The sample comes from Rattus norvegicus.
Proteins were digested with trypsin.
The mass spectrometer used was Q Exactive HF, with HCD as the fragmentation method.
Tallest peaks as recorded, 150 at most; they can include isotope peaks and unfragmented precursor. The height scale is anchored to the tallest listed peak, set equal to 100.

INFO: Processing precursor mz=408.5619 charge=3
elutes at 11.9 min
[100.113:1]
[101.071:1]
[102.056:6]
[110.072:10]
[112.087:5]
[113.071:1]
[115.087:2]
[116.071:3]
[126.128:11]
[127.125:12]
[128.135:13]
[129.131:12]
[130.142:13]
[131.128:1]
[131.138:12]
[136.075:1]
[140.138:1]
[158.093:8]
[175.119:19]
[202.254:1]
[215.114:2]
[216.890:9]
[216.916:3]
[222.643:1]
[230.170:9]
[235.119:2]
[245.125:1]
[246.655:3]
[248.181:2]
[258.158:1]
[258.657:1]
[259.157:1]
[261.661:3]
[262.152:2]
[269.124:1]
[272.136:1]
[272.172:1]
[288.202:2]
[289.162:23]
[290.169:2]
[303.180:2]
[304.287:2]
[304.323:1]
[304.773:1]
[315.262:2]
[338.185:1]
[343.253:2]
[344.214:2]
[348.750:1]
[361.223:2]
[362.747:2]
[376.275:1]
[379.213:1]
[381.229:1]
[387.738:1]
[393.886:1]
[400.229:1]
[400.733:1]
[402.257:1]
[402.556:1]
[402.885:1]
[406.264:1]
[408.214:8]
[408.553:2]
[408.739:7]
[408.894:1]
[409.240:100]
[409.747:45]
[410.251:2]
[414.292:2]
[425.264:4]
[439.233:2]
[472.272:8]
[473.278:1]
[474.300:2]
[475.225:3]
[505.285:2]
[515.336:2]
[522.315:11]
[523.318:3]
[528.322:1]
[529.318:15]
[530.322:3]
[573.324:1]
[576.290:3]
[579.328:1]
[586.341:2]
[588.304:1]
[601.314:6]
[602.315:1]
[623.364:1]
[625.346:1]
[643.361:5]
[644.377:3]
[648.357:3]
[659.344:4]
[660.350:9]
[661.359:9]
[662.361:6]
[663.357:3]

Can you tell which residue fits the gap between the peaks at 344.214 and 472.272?
For a gap of 128.058, the match is glutamine (Q), with residue mass 128.059.

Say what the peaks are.
ion	m/z
y1+ +R	175.119
y2+ +L	288.202
y3+ +H	425.264
y4+ +P	522.315
y4++	261.661
y5+ +T	623.364
b1+ +[+229.1629]-N	344.214
b2+ +Q	472.272
b3+ +E	601.314
y1-NH3+	158.093
y4-NH3+	505.285
y5-H2O++	303.180
a3+	573.324
prec-H2O+++	402.556
prec-NH3+++	402.885
imm. Q	101.071
imm. E	102.056
imm. H	110.072
imm. R-NH3	112.087
cleaved tag	230.170
tag reporter	126.128
tag reporter	127.125
tag reporter	128.135
tag reporter	129.131
tag reporter	130.142
tag reporter	131.138
b2+ M+1	473.278
y4+ M+1	523.318
b3+ M+1	602.315

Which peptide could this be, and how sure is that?
[+229.1629]-NQETPHLR - 99%

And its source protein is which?
Polypeptide N-acetylgalactosaminyltransferase (Galnt14, A6H9Z9), residues 438 to 445.

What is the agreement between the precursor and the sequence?
We calculate m/z 408.5613, so the error is +1.4 ppm.

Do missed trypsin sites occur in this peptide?
The peptide contains none.